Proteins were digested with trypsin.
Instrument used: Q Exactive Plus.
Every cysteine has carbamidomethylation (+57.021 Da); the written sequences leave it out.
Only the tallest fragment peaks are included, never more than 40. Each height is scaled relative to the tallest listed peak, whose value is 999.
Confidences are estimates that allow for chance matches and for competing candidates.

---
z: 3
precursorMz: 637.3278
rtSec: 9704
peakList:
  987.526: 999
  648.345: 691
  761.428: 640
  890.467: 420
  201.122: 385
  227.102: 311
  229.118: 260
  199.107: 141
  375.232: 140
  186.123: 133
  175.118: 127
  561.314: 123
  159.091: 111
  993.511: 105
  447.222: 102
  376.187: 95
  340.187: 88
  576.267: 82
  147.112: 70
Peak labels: 175.118 = y1; 375.232 = y3; 561.314 = y4; 648.345 = y5; 761.428 = y6; 890.467 = y7; 987.526 = y8; 229.118 = b2; 376.187 = b3; 201.122 = a2; 199.107 = TP internal; 227.102 = PE internal; 340.187 = PEI internal; 447.222 = FDLA internal; 159.091 = W immonium
Candidate peptides: {"VEFDLAFTPEISWSLR": "99%"}
PTMs: none | Chemical formula: C90H132N20O26 | Mass error: -0.3 ppm | Share of listed intensity explained: 92% | Bond coverage: 9 of 15 | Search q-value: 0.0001 | Measured neutral mass: 1908.962 Da | Stretches of unproven order: V1-E2, D4-T8, S14-L15